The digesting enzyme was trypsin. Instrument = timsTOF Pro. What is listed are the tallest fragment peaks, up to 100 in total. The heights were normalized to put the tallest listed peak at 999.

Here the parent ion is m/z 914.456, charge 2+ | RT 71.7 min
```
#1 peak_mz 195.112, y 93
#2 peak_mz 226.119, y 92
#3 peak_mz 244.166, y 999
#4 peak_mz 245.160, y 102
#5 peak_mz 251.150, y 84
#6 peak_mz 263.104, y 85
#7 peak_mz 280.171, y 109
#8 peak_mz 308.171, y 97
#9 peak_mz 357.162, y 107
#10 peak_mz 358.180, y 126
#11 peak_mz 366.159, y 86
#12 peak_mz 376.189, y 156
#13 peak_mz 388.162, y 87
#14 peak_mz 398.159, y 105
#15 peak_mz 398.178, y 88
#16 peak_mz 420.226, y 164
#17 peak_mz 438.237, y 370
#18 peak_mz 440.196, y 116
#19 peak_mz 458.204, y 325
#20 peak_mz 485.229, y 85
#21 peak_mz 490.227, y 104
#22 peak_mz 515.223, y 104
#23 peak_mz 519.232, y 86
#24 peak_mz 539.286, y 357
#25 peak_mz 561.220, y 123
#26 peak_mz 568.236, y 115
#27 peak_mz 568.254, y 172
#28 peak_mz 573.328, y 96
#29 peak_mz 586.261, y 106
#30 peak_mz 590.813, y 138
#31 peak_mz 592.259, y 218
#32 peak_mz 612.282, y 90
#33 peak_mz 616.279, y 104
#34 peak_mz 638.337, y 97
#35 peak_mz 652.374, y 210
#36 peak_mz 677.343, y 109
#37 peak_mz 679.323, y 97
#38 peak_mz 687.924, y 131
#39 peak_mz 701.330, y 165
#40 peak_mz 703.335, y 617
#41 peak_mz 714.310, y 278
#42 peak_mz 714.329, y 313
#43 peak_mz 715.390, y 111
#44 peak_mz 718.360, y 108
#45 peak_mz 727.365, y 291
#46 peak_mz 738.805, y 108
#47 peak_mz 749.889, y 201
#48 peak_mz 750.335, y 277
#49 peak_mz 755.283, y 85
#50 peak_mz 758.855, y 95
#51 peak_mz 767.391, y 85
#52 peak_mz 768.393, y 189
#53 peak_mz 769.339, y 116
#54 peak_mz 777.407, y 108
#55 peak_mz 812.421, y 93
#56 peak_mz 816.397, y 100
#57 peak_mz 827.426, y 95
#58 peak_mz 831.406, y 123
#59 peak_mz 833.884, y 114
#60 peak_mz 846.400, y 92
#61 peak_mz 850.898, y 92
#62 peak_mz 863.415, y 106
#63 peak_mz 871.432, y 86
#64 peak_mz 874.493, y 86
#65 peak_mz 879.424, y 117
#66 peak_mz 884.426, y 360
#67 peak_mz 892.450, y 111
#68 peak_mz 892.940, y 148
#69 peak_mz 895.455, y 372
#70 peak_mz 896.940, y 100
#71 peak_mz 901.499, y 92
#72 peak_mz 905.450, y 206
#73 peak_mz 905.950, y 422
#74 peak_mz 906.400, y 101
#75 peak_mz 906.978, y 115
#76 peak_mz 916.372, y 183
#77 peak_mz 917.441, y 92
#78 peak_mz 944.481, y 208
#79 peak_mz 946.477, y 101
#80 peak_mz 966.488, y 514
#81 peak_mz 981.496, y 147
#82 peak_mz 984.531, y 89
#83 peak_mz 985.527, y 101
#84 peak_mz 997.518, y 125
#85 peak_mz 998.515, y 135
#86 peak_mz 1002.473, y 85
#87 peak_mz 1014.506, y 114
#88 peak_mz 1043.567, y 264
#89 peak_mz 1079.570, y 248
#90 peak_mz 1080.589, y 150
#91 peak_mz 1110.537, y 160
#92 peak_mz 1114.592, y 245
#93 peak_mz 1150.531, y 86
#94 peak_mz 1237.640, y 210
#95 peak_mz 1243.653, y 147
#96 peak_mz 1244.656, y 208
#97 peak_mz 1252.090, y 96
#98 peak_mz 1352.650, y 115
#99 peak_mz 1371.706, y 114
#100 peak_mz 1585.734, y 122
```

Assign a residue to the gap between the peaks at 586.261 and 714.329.
The gap amounts to 128.068; the matching residue is glutamine (Q) at residue mass 128.059.

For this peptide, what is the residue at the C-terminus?
Lysine, written K.

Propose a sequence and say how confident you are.
#1 TPMQGAQAVLQC[+57.0215]ALDPK (confident)

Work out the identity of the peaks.
244.166: y2
388.162: int MQGA
440.196: b4-H2O
458.204: b4
515.223: b5
568.254: b6-H2O
586.261: b6
677.343: y13-NH3++
703.335: y6
714.329: b7
749.889: y14++
831.406: y7
884.426: b9
905.450: parent-H2O++
905.950: parent-NH3++
944.481: y8
997.518: b10
998.515: b10 isotope
1043.567: y9
1114.592: y10
Looks chimeric with: EFVTDGTLAQDLTQYK (2+, m/z 914.95): b3 376.189, y3 438.237, y4 539.286, b5 592.259, b7 750.335, y6 767.391, b8 863.415, y7 895.455, y8 966.488, y9 1079.570, y11 1237.640